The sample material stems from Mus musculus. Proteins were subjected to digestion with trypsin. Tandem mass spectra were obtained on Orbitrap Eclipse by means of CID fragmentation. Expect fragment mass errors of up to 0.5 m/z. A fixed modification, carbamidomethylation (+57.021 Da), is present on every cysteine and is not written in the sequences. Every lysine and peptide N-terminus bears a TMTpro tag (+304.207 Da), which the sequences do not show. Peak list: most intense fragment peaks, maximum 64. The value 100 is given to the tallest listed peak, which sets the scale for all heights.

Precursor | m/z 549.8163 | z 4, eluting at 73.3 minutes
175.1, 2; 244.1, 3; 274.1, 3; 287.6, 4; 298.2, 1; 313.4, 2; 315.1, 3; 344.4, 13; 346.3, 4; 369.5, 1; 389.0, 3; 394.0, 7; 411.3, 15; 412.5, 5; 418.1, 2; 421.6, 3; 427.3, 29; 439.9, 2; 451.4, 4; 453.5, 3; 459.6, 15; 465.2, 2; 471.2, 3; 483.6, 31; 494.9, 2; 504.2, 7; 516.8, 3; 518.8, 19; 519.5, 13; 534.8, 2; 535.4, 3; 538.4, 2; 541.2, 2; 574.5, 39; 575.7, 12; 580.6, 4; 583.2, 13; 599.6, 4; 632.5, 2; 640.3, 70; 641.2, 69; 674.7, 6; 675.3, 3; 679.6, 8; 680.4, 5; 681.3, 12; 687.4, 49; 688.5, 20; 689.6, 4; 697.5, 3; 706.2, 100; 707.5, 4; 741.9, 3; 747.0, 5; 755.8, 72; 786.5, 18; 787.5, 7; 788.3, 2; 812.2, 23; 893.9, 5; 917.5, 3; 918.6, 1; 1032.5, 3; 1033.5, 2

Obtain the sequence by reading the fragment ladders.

The neutral mass is 2195.236 Da for the 4+ precursor at m/z 549.8163.

y ions read from the C-terminal end; the starting point is water plus a proton (19.018):
y1 175.1: +156.1 = R
y2 274.1: +99.0 = V
y3 411.3: +137.2 = H
y4 574.5: +163.2 = Y
y5 687.4: +112.9 = L/I
y6 786.5: +99.1 = V
y7 917.5: +131.0 = M
y8 1032.5: +115.0 = D
From the final y ion to the whole peptide (MH+): 1163.7 = an unread stretch

Reading, N- to C-terminus: [1163.7]DMVLYHVR (unresolved stretches are given as masses). Mass does not tell L from I, so L stands for either.

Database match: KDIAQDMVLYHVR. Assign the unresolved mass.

1163.7 = [TMTpro]-K[TMTpro]DIAQ (calculated 1163.716)
The whole peptide comes to 2195.238 Da, against 2195.236 measured.

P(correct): 0.99
Fragment matches: {"706.2": "b(7)^2", "755.8": "b(8)^2", "640.3": "b(6)^2", "687.4": "y(5)", "574.5": "y(4)", "483.6": "b(3)^2", "812.2": "b(9)^2", "688.5": "y(5) 13C", "518.8": "b(4)^2", "786.5": "y(6)", "411.3": "y(3)", "459.6": "y(7)^2", "344.4": "y(5)^2", "583.2": "b(5)^2", "575.7": "y(4) 13C", "394.0": "y(6)^2", "787.5": "y(6) 13C", "274.1": "y(2)", "1032.5": "y(8)", "516.8": "y(8)^2", "917.5": "y(7)", "1033.5": "y(8) 13C", "175.1": "y(1)", "918.6": "y(7) 13C"}